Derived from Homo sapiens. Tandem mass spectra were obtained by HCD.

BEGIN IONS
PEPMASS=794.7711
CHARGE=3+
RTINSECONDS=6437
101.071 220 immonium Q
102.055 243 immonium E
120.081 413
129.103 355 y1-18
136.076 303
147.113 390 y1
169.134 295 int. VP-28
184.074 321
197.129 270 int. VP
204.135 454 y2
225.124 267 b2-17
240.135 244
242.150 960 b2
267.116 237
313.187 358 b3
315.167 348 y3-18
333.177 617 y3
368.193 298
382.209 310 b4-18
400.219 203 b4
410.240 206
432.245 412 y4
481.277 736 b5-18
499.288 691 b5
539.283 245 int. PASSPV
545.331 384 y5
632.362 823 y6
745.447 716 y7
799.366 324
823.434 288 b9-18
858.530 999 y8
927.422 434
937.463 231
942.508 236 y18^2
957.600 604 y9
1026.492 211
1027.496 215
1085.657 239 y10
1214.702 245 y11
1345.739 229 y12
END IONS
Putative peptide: IQASVPASSPVMEQVLLSLVEGK
How sure: 99%
Modified residues: none; Formula: C105H180N26O34S; From protein: NCK-interacting protein with SH3 domain (NCKIPSD, Q9NZQ3); Taxon: Homo sapiens